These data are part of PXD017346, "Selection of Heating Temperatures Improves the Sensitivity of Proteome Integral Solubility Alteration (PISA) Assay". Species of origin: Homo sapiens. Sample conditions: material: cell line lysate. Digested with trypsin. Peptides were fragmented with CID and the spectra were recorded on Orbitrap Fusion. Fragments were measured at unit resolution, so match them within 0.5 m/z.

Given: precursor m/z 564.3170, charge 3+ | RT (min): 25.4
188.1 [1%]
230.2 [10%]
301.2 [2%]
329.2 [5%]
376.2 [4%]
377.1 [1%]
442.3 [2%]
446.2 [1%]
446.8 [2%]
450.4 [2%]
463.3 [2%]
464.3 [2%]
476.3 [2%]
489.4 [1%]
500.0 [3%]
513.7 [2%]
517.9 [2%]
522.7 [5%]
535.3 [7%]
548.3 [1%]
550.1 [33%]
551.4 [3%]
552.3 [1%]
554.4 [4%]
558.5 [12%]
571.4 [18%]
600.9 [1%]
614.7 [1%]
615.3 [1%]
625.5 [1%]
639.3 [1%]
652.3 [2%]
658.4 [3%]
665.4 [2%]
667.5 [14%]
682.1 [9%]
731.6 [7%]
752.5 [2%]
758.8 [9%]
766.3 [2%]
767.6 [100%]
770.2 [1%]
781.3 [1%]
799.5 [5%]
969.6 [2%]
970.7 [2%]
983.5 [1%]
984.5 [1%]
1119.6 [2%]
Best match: [+229.1629]-VLQSFTVDSSK[+229.1629] with a sodium ion in place of a proton (+21.982 Da); the site is not settled
Match probability: 0.90
Protein: Filamin-B (FLNB, O75369); Position in protein: 1439-1449; Protein's organism: Homo sapiens; Precursor neutral mass: 1689.929 Da
Explained peaks: 550.1 = y3; 571.4 = b8^2; 558.5 = p-H2O^3; 682.1 = y10^2; 329.2 = b1; 376.2 = y1; 658.4 = b10^2; 463.3 = y2; 301.2 = a1; 377.1 = y1 13C